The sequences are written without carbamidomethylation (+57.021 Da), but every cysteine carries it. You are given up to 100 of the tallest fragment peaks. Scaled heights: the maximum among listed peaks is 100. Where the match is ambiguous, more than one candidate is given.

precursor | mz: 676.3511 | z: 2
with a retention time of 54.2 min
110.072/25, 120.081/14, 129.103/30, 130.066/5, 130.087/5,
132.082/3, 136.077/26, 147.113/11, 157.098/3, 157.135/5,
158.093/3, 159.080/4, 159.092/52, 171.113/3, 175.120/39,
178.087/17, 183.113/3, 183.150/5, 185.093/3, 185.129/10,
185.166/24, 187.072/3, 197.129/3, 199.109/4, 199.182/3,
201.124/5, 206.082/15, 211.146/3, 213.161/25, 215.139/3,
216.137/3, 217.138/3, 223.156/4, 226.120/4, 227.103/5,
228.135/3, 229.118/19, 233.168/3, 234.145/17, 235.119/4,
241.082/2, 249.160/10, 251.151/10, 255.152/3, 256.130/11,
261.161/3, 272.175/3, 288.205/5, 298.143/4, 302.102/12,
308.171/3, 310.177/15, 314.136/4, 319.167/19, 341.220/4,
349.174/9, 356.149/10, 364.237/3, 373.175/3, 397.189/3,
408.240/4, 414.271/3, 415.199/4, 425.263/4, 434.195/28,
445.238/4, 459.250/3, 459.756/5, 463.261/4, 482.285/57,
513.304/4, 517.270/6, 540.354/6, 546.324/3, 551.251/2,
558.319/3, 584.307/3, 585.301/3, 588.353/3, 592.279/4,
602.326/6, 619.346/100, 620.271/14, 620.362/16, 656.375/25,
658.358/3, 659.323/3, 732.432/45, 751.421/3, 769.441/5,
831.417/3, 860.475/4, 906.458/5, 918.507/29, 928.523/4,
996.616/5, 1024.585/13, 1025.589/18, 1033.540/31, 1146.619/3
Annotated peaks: 175.120: y1 +R | 288.205: y2 +I | 425.263: y3 +H | 482.285: y4 +G | 619.346: y5 +H | 310.177: y5++ | 732.432: y6 +I | 918.507: y7 +W | 459.756: y7++ | 1033.540: y8 +D | 517.270: y8++ | 1146.619: y9 +L | 206.082: b1 +[Acetyl]-Y | 319.167: b2 +L | 434.195: b3 +D | 620.271: b4 +W | 158.093: y1-NH3 | 408.240: y3-NH3 | 602.326: y5-NH3 | 178.087: a1 | 592.279: a4 | 201.124: internal LD-CO | 223.156: internal IH-CO | 229.118: internal LD | 251.151: internal IH | 308.171: internal IHG | 415.199: internal LDW | 110.072: imm H | 136.077: imm Y | 159.092: imm W
Peptide call: [Acetyl]-YLDWIHGHIR
Certainty: 0.99
Close rivals: none found
Modified residues: acetylation on the N-terminus; Formula: C64H90N18O15; Precursor error: +3.2 ppm; Bonds covered: 9 of 9; Protein match: Vitamin K-dependent protein C (PROC, P04070); Residues: 441-450; Organism: Homo sapiens

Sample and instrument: The sample was taken from Homo sapiens. The peptides result from digestion with trypsin. Fragmentation = HCD.